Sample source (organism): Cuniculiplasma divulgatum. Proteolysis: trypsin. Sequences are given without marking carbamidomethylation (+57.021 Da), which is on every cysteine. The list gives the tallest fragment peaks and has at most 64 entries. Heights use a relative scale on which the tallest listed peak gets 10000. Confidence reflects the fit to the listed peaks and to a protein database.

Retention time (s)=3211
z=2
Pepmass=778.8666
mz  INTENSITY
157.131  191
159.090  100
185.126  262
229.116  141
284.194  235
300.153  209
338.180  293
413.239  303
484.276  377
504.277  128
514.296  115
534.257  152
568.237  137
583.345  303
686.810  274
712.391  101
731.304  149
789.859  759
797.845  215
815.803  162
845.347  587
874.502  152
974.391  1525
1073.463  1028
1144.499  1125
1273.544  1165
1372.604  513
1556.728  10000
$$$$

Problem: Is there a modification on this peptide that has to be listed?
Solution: None.

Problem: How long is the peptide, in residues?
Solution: 13 residues in total.

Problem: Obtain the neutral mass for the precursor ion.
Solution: 1555.719 Da, the result of (m/z minus 1.00728) times 2.

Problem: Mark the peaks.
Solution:
- y2, 338.180
- y4, 568.237
- y5, 731.304
- y6, 845.347
- y7, 974.391
- y8, 1073.463
- y9, 1144.499
- y10, 1273.544
- y11, 1372.604
- y11(2+), 686.810
- b2, 185.126
- b3, 284.194
- b4, 413.239
- b5, 484.276
- b6, 583.345
- b7, 712.391
- a2, 157.131
- prec, 1556.728

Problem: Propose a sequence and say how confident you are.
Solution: AIVEAVENYDDYR
Confidence: near certain
Next best: none found